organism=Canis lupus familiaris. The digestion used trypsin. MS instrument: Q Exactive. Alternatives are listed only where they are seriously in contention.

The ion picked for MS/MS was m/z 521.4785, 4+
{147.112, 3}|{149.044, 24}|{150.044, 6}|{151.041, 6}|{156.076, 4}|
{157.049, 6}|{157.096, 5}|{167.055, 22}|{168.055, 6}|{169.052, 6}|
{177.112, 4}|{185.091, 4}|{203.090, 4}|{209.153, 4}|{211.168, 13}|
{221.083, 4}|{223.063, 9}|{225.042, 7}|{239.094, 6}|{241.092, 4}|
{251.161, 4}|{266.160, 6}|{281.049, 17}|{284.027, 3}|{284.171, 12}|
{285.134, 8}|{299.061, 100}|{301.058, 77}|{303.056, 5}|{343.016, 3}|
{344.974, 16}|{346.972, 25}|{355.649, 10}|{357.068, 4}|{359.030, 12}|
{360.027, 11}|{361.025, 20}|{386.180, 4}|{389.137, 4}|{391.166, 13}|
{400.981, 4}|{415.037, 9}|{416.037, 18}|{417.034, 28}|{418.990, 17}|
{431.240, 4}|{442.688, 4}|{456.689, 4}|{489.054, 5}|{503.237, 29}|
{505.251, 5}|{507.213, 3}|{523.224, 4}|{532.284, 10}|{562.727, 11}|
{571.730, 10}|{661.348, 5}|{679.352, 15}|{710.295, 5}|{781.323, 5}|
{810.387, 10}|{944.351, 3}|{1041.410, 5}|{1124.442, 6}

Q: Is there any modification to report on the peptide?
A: No, nothing to report.

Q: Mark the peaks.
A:
147.112,y1 +K
284.171,y2 +H
431.240,y3 +F
532.284,y4 +T
679.352,y5 +F
810.387,y6 +M
185.091,b2 +PS
710.295,b6
355.649,b6++
781.323,b7 +A
391.166,b7++
456.689,b8++ +M
1041.410,b9 +E
571.730,b10++ +T
266.160,y2-H2O
661.348,y5-H2O
1124.442,b10-H2O
562.727,b10-H2O++
157.096,a2

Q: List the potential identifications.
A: PSQMEHAMETMMFTFHK (firm)

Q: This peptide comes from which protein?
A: Protein S100-A10 (S100A10, A0A8C0MWD1), residues 2 to 18.

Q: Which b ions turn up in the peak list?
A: b2, b6, b7, b8, b9 and b10.

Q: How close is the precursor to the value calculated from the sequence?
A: The theoretical m/z is 521.4781, which gives an error of +0.8 ppm.

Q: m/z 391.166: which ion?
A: Assignment for m/z 391.166: b7++, i.e. the first 7 residues (PSQMEHA), charge 2+.